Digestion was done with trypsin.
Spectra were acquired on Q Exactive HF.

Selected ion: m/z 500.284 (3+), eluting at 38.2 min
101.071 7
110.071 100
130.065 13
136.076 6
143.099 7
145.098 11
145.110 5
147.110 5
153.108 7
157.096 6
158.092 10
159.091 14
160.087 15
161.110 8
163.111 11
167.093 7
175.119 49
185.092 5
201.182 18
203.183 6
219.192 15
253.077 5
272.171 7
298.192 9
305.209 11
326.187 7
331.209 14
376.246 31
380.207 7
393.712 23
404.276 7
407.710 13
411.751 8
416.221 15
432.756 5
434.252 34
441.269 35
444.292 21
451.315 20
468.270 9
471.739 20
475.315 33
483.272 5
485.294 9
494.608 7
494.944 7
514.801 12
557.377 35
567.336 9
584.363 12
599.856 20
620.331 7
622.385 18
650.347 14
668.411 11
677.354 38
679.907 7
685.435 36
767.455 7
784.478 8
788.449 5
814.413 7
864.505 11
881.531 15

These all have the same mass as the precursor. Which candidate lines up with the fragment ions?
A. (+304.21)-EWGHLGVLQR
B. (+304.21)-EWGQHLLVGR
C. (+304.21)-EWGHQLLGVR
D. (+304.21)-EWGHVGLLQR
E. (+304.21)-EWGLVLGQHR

(C)

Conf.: 99%
Marked peaks:
175.119 y1
331.209 y3
444.292 y4
557.377 y5
685.435 y6
411.751 y7^2
434.252 b1
620.331 b2
677.354 b3
814.413 b4
407.710 b4^2
471.739 b5^2
158.092 y1-NH3
668.411 y6-NH3
494.608 p-NH3^3
157.096 internal GV
101.071 immonium Q
110.071 immonium H
159.091 immonium W
494.944 p-NH3^3 iso1